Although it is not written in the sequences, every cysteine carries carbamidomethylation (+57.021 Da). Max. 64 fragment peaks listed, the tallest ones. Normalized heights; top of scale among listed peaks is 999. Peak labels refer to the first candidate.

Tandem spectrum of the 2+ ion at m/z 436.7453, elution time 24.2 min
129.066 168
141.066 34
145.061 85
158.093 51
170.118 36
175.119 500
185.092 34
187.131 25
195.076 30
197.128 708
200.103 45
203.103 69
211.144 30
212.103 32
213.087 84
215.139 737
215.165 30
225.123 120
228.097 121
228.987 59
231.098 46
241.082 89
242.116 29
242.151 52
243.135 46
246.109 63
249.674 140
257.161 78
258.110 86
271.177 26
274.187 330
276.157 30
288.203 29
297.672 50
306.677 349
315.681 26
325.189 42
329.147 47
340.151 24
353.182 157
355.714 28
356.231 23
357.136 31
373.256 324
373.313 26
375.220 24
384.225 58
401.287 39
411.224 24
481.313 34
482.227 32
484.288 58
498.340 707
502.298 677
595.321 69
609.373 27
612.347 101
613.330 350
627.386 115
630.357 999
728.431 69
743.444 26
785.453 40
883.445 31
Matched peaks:
145.061	b2
158.093	y1-NH3
175.119	y1
228.097	b3-H2O
246.109	b3
249.674	y4++
271.177	y2-NH3
288.203	y2
355.714	y6-H2O++
384.225	y7-H2O++
401.287	y3
481.313	y4-NH3
498.340	y4
609.373	y5-H2O
627.386	y5
728.431	y6
785.453	y7
Possible peptides:
- SGTEPIIR: high, 99%
Modified residues: none; Elemental formula: C37H65N11O13; Precursor error: -0.3 ppm; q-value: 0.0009; Precursor neutral mass: 871.476 Da; Residues whose order the peaks leave open: none

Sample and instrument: Experimental condition: organism: Metallosphaera javensis and Candidatus Micrarchaeota ARM-1; material: whole cells; treatment: co-culture with symbiont ARM-1. The peptides result from digestion with trypsin. Fragmentation by HCD; spectra measured on Orbitrap Exploris 480.